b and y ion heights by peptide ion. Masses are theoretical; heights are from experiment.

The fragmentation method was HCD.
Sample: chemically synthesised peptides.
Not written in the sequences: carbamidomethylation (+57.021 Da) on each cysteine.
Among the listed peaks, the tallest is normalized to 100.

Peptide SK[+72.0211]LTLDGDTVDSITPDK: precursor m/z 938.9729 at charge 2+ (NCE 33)
288.155 [100] [b2]
359.193 [38] [y3]
1262.575 [35] [y12]
401.239 [33] [b3]
460.240 [33] [y4]
1476.706 [28] [y14]
1147.548 [21] [y11]
1375.659 [18] [y13]
1589.791 [17] [y15]
660.356 [14] [y6]
502.287 [13] [b4]
147.113 [11] [y1]
975.499 [9] [y9]
775.383 [9] [y7]
1090.526 [8] [y10]
262.140 [5] [y2]

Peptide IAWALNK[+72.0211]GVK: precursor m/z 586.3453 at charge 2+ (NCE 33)
801.483 [100] [y7]
730.446 [65] [y6]
987.562 [53] [y8]
617.362 [30] [y5]
1058.599 [28] [y9]
147.113 [21] [y1]
185.128 [18] [b2]
503.319 [12] [y4]
371.208 [11] [b3]
303.203 [9] [y3]
442.245 [8] [b4]
494.285 [7] [y8²⁺]
246.181 [2] [y2]

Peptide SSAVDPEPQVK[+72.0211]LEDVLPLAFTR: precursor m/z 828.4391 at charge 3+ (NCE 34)
704.409 [100] [y6]
175.119 [34] [y1]
817.493 [31] [y7]
1160.631 [25] [y10]
1031.588 [25] [y9]
1273.715 [21] [y11]
246.108 [21] [b3]
494.272 [12] [y4]
345.177 [10] [b4]
423.235 [10] [y3]
460.204 [9] [b5]
607.356 [9] [y5]
1323.679 [9] [b12]
916.561 [8] [y8]
686.299 [7] [b7]
783.352 [7] [b8]
1473.831 [6] [y12]
352.708 [6] [y6²⁺]